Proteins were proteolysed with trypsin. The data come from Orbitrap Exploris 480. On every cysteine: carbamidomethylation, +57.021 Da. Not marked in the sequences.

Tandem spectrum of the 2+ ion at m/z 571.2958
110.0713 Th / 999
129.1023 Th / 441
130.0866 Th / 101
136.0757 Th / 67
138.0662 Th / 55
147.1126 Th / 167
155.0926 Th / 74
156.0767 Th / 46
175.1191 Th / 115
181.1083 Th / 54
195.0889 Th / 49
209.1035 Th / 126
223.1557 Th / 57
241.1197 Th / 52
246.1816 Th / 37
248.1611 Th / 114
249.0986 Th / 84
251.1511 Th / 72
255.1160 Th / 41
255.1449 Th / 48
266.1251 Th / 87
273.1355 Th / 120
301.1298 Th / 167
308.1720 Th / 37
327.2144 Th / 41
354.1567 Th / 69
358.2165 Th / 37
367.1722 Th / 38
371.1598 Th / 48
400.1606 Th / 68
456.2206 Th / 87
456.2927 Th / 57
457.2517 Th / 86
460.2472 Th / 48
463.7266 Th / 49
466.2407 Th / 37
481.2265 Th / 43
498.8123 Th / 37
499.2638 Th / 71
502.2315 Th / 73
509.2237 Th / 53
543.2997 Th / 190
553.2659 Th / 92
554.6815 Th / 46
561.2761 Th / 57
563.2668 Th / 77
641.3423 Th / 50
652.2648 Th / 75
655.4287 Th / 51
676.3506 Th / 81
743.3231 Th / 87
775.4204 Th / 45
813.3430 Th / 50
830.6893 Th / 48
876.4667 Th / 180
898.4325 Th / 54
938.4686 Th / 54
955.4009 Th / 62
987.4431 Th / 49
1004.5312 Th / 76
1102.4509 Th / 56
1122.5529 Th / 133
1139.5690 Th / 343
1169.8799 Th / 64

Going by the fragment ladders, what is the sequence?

Precursor m/z 571.2958, charge 2+, neutral mass 1140.577 Da.

Starting from water plus a proton (19.018), the y series reads from the C-terminus:
y1 147.1126: +128.0948 = K
y2 248.1611: +101.0485 = T
y? 563.2668: +315.1057 = a mass that would fit E + W
y? 676.3506: +113.0838 = L/I
y? 775.4204: +99.0698 = V
y? 876.4667: +101.0463 = T
y? 1004.5312: +128.0645 = Q
Going from the last y ion to the whole peptide (MH+): 137.05 = H

b series read N-terminus first; origin at a proton (1.007):
b2 266.1251: +265.1178 = a mass that would fit H + Q
b3 367.1722: +101.0471 = T
b4 466.2407: +99.0685 = V

Result: HQTVL[gap 315.1057]TK, incomplete where a mass is shown. Read L as L or I.

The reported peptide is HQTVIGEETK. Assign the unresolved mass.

The gap of 315.1057 is GEE, calculated 315.107.
The whole peptide comes to 1140.578 Da, against 1140.577 measured.

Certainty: 99%
Marked peaks:
147.1126,y1 +K
248.1611,y2 +T
563.2668,y5 +GEE
676.3506,y6 +I
775.4204,y7 +V
876.4667,y8 +T
1004.5312,y9 +Q
266.1251,b2 +HQ
367.1722,b3 +T
466.2407,b4 +V
129.1023,y1-H2O
130.0866,y1-NH3
249.0986,b2-NH3
110.0713,Imm-H